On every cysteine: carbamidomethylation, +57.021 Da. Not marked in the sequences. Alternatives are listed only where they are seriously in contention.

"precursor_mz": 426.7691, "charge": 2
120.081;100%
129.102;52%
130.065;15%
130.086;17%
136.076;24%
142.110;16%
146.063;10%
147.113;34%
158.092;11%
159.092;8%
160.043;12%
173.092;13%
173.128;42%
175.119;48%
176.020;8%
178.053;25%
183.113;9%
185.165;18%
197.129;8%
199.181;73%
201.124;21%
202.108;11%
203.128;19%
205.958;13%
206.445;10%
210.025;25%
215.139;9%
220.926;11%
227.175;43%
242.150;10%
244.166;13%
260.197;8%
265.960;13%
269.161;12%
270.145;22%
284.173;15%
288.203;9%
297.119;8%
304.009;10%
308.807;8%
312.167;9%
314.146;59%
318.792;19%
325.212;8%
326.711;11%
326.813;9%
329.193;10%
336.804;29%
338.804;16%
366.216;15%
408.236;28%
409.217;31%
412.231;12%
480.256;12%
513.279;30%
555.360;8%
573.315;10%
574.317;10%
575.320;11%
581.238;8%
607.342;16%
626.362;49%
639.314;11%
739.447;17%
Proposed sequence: ILITGAHK
Posterior probability: 99%
Chemical formula: C39H69N11O10
Calculated mass: 851.5229 Da
Backbone bonds with an ion: 6 of 7
Peptide ends: one end was not made by the enzyme
Order taken from the database: G5-A6
Assigned peaks:
m/z 129.102: y1-H2O
m/z 130.086: y1-NH3
m/z 147.113: y1
m/z 199.181: a2
m/z 227.175: b2
m/z 284.173: y2
m/z 412.231: y4
m/z 513.279: y5
m/z 626.362: y6
m/z 739.447: y7

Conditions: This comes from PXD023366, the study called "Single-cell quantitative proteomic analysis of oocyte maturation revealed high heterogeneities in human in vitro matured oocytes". The sample under study is from Homo sapiens. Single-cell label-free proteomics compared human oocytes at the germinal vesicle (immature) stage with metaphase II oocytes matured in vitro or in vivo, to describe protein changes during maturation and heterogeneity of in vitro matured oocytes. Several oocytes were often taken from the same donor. Conditions of this sample: material: oocyte (single cell); time: metaphase II; treatment: in vivo maturation. The digesting enzyme was trypsin. Fragmentation by HCD; spectra measured on Q Exactive HF.